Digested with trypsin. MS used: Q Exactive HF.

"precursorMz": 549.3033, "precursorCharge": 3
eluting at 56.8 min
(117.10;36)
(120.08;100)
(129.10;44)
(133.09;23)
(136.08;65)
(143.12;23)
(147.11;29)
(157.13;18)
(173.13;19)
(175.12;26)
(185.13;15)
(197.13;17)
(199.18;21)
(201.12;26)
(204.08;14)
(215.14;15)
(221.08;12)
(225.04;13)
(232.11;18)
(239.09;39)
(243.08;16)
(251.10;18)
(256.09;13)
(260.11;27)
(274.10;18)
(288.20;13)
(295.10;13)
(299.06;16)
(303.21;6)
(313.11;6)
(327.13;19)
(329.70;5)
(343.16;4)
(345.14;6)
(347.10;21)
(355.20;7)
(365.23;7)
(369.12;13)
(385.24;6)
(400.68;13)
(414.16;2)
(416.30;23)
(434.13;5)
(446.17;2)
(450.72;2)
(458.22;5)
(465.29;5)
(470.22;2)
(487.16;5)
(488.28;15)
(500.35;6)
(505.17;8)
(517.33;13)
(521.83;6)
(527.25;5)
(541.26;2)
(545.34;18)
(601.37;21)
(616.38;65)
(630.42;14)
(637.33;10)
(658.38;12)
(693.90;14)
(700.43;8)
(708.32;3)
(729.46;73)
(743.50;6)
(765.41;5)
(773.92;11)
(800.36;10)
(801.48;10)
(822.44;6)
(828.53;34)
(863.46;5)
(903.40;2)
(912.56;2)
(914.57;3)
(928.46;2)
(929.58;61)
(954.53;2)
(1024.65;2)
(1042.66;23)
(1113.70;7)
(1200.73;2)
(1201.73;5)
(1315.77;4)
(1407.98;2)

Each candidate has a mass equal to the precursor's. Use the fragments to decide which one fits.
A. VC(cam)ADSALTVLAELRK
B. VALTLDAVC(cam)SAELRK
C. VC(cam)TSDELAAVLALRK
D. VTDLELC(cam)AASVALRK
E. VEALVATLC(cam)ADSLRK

A fits best. Number of matched b and y ions: 20 for A, 7 for B, 6 for C, 6 for D and 4 for E.

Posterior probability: 99%
Fragment assignments: y1-H2O = 129.10, y1 = 147.11, a2 = 232.11, int(ADS-H2O) = 256.09, b2 = 260.11, int(ADS) = 274.10, y2 = 303.21, int(ADSA) = 345.14, int(C(cam)AD) = 347.10, y6(2+) = 365.23, int(ALTV) = 385.24, y3 = 416.30, int(C(cam)ADS) = 434.13, b4 = 446.17, y8(2+) = 465.29, y9(2+) = 521.83, y4 = 545.34, y5 = 616.38, y12(2+) = 658.38, y13(2+) = 693.90, y6 = 729.46, y14-NH3(2+) = 765.41, y14(2+) = 773.92, b8-H2O = 800.36, y7 = 828.53, y8 = 929.58, y9-H2O = 1024.65, y9 = 1042.66, y10 = 1113.70, y11 = 1200.73, y12 = 1315.77